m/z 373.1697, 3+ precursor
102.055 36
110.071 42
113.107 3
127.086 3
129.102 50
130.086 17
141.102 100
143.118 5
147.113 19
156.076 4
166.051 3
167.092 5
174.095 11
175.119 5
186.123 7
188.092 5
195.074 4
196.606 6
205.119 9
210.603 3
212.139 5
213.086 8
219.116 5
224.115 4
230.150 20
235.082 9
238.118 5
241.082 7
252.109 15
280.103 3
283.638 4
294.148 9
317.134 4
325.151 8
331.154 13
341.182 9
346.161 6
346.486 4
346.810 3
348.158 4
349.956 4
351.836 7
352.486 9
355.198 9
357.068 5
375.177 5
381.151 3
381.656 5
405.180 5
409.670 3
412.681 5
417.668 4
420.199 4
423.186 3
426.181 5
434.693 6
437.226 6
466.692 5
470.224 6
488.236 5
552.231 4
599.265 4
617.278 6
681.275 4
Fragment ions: 129.102 y(1)-H2O, 110.071 H immonium, 102.055 E immonium, 230.150 y(2)-CH4SO, 147.113 y(1), 130.086 y(1)-NH3, 294.148 y(2), 351.836 p-CH4SO^3+, 186.123 b(1), 437.226 b(3), 617.278 y(5)-CH4SO, 434.693 y(7)-CH4SO^2+, 219.116 b(3)^2+, 466.692 y(7)^2+, 488.236 y(4)-CH4SO, 412.681 b(6)^2+, 405.180 y(3)-H2O, 283.638 b(4)^2+, 348.158 b(5)^2+, 420.199 b(3)-NH3, 681.275 y(5), 552.231 y(4), 381.151 internal NHE, 423.186 y(3), 210.603 b(3)-NH3^2+, 409.670 y(6)^2+
Possible identities:
- (cam)-KNHEEEM(ox)K	0.80
- K(cam)NHEEEM(ox)K	0.05

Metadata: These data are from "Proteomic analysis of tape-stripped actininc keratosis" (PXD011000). Source species: Homo sapiens. The protease used was trypsin. Note that the data were acquired on Q Exactive with HCD fragmentation.